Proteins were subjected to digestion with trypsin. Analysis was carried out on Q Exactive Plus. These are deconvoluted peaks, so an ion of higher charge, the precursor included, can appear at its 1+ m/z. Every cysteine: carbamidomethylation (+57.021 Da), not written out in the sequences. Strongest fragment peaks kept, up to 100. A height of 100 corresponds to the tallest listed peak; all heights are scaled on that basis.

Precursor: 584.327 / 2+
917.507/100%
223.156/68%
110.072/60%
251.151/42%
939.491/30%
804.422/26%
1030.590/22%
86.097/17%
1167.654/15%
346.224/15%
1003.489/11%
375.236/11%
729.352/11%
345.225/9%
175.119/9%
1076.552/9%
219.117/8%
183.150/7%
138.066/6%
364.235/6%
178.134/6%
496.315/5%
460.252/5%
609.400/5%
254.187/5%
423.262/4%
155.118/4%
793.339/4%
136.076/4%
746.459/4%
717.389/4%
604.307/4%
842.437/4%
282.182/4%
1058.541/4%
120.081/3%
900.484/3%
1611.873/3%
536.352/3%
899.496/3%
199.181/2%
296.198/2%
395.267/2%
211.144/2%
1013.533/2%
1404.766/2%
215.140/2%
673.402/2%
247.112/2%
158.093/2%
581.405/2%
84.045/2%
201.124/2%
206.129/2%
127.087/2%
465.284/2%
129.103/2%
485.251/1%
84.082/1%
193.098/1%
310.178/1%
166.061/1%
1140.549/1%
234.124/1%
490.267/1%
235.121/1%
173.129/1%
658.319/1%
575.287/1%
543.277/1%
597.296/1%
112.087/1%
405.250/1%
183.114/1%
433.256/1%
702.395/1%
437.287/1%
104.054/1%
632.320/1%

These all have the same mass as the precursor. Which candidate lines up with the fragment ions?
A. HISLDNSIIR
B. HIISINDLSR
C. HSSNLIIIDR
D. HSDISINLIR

HIISINDLSR (B). Counting the matched b and y ions gives 5 for A, 10 for B, 2 for C and 2 for D.

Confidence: almost certain
Assigned peaks: 86.10 (immonium L/I) | 110.07 (immonium H) | 112.09 (immonium R-NH3) | 158.09 (y1-NH3) | 173.13 (int(IS-CO)) | 175.12 (y1) | 183.11 (int(IS-H2O)) | 201.12 (int(IS)) | 223.16 (a2) | 251.15 (b2) | 346.22 (b3-H2O) | 364.24 (b3) | 375.24 (y3) | 433.26 (b4-H2O) | 490.27 (y4) | 604.31 (y5) | 717.39 (y6) | 804.42 (y7) | 899.50 (y8-H2O) | 900.48 (y8-NH3) | 917.51 (y8) | 1030.59 (y9) | 1167.65 (p)